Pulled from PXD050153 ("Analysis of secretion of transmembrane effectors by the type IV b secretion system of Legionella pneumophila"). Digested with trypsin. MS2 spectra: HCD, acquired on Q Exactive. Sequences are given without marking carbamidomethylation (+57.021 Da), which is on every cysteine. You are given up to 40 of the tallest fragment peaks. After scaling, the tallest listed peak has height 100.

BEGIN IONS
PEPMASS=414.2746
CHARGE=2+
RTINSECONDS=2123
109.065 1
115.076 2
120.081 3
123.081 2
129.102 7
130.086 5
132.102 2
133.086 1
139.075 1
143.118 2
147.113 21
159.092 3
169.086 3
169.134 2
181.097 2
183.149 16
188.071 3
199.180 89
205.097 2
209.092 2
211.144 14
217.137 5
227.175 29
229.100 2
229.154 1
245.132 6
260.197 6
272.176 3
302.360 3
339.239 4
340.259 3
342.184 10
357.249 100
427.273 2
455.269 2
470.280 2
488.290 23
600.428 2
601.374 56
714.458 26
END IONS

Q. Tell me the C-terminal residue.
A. Lysine [K].

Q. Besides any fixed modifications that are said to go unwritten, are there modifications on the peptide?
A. No, nothing to report.

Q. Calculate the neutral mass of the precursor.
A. 826.535 Da, which is the difference m/z − 1.00728 multiplied by 2.

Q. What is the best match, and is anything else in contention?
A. LLLMPIK
How sure: confident
Competing matches: none close

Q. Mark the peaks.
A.
357.25  y3
199.18  a2
601.37  y5
227.18  b2
714.46  y6
488.29  y4
147.11  y1
183.15  internal PI-CO
211.14  internal PI
342.18  internal LMP
129.10  y1-H2O
245.13  internal LM
260.20  y2
130.09  y1-NH3
217.14  internal LM-CO
339.24  y3-H2O
340.26  b3
455.27  internal LLMP
470.28  y4-H2O
229.10  internal MP